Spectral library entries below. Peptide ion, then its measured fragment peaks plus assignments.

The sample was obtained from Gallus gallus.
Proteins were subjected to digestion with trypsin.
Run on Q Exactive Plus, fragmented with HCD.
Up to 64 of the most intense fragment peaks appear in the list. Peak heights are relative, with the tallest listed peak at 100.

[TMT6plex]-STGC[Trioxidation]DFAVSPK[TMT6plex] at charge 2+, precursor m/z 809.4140
110.071 2
120.081 1 F immonium
173.149 2
175.118 2
175.156 2
176.159 2
188.159 1
230.170 30 cleaved tag
230.193 1
248.180 3
287.191 1
289.207 5 a1+
299.191 1
316.200 2
317.202 31 b1+
374.221 2
375.271 2
376.275 37 y1+
390.254 3 a2+
400.240 3 b2-H2O+
418.249 21 b2+
431.242 2
447.276 3 a3+
457.260 3 b3-H2O+
472.325 3
473.328 100 y2+
475.270 32 b3+
500.303 4
517.312 4
518.313 80
542.350 7 y3-H2O+
544.292 15
559.357 3
560.360 70 y3+
587.334 2
608.252 1 b4-H2O+
626.265 6 b4+
641.308 4
641.410 1
658.315 3
659.317 41
659.428 27 y4+
705.271 7
723.280 10 b5-H2O+
730.465 20 y5+
740.288 2
741.290 57 b5+
759.416 3
768.426 7
777.392 1
800.435 1
806.386 3
824.343 1
860.361 5 a6+
861.353 1
870.350 1 b6-H2O+
877.539 16 y6+
888.358 8 b6+
913.392 2
941.400 1
959.396 3 b7+
974.538 1
976.501 1
992.560 16 y7+
Est. probability: 0.90

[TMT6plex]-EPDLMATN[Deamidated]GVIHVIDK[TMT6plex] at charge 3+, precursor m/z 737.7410
104.053 10 M immonium
110.071 92 H immonium
120.081 11
136.075 10
166.060 4
175.118 7
175.156 5
176.159 5
209.139 20 int(HV-CO)
213.086 4 int(PD)
223.154 6 int(IH-CO)
230.169 61 cleaved tag
234.123 4
237.134 20 int(HV)
248.180 12
251.149 12 int(IH)
263.101 7
274.103 7 int(TN[Deamidated]G)
315.258 6
326.169 8 int(PDL)
331.216 13 a1+
343.252 14
345.140 4 int(ATN[Deamidated]G)
350.216 10 int(VIH)
359.211 30 b1+
376.274 74 y1+
408.210 6
420.760 23 y5++
433.283 4
442.319 10
443.326 13
443.731 10
485.246 10
491.301 39 y2+
494.255 10
536.305 5
542.760 4
555.343 7 y8++
556.406 7
571.289 29 b3+
580.276 9
604.384 100 y3+
648.385 4
649.390 5
679.935 10
684.375 28 b4+
703.452 66 y4+
740.883 4
754.879 11 b12++
804.414 6 b13++
815.414 29 b5+
840.509 36 y5+
845.495 4
886.451 17 b6+
927.000 5 y15++
953.590 7 y6+
987.487 7
1102.525 23 b8+
1159.546 40 b9+
1230.612 8 a10+
1258.612 31 b10+
1316.741 8
1318.773 4
1371.695 22 b11+
Est. probability: 0.99

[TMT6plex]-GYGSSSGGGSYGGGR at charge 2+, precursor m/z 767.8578
112.088 11 R-NH3 immonium
121.094 4
124.238 3
136.076 21 Y immonium
151.216 4
153.067 7
158.093 17 y1-NH3+
172.109 5
175.119 22 y1+
188.160 4
192.030 3
214.550 3
215.115 7 y2-NH3+
230.171 37 cleaved tag
272.137 10 y3-NH3+
287.192 30 b1+
329.157 12 y4-NH3+
346.184 9 y4+
394.175 4
404.196 5
422.262 16 a2+
450.256 19 b2+
470.227 4
504.734 5
507.278 15 b3+
509.246 6 y5+
566.312 5 a4+
572.272 5
579.230 4
580.314 5
594.310 10 b4+
613.317 10
616.832 4
643.280 4
653.326 6
681.343 6 b5+
710.317 6 y8+
741.334 4
746.847 10
749.328 4 y9-H2O+
750.342 8
752.856 17
758.851 38 precursor-H2O++
802.422 4
825.395 9 b7+
854.367 8 y10+
882.424 7 b8+
939.438 14 b9+
941.399 13 y11+
998.463 9
1008.444 6 b10-H2O+
1026.474 22 b10+
1028.433 8 y12+
1085.462 26 y13+
1117.154 4
1189.529 11 b11+
1246.531 5 b12+
1248.517 7 y14+
1303.567 7 b13+
1305.547 21
1359.560 14
1360.569 17
1376.585 41
1377.585 100
Est. probability: 0.99